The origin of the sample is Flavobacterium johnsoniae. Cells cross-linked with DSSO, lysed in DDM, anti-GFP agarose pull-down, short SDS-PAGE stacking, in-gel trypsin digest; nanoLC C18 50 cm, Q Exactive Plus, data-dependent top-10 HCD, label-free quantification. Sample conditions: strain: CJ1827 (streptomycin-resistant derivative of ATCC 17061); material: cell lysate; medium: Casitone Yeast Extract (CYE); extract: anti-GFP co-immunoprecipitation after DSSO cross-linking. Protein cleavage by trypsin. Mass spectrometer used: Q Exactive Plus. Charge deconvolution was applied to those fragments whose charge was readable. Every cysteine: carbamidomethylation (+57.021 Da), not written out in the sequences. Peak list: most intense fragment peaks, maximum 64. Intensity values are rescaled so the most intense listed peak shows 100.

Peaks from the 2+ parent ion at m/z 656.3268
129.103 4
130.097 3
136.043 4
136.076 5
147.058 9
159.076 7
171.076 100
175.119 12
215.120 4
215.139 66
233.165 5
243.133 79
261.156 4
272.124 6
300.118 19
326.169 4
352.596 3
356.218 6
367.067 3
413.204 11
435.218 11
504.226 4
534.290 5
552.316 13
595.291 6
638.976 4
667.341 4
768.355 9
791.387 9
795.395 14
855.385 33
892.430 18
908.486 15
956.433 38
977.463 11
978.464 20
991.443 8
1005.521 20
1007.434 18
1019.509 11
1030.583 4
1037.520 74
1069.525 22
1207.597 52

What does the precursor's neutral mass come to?
The value is 1310.639 Da, the product of (m/z − 1.00728) and 2.

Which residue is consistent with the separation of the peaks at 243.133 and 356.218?
It works out to 113.085, which fits leucine or isoleucine (L/I) (residue mass 113.084).

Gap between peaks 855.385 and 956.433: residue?
The residue mass of threonine (T) is 101.048, which matches the gap of 101.048.

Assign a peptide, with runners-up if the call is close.
IEITSSM(+15.99)VSSNK (prob. 99%)

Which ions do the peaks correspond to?
243.13 = b2, 215.14 = a2, 956.43 = y9, 855.39 = y8, 1069.53 = y10, 1005.52 = y10-CH4SO, 435.22 = y4, 768.36 = y7, 791.39 = y8-CH4SO, 356.22 = b3, 534.29 = y5, 261.16 = y2, 129.10 = y1-H2O

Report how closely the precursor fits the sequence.
Calculation gives m/z 656.3267, hence an error of +0.2 ppm.

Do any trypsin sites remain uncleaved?
None present.